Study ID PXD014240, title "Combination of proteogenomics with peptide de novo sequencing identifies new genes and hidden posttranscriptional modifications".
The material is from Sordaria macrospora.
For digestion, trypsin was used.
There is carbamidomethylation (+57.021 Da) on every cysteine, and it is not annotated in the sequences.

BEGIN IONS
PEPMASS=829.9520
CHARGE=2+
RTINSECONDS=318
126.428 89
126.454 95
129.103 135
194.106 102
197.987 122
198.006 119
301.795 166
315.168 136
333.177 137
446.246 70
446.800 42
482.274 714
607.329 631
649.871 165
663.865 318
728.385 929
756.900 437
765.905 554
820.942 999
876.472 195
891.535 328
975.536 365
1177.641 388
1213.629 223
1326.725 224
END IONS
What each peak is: y3 +EGK (333.18); y10 (1177.64); b4 (482.27); b7 +KHE (876.47); b8 +V (975.54); b10 +TH (1213.63); b10^2 (607.33); b11 +I (1326.73); b11^2 (663.87); b12^2 +E (728.39); b13^2 +G (756.90); y1-H2O (129.10); y3-H2O (315.17); precursor-H2O^2 (820.94)
Possible peptides: {"RPLDKHEVTHIEGK": "99%"}
Mods: none
Formula: C72H119N23O22
Theoretical neutral mass: 1657.8900 Da
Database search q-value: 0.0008
Species: Sordaria macrospora
Neutral mass: 1657.889 Da
Order taken from the database: R1-D4, K5-E7, T9-H10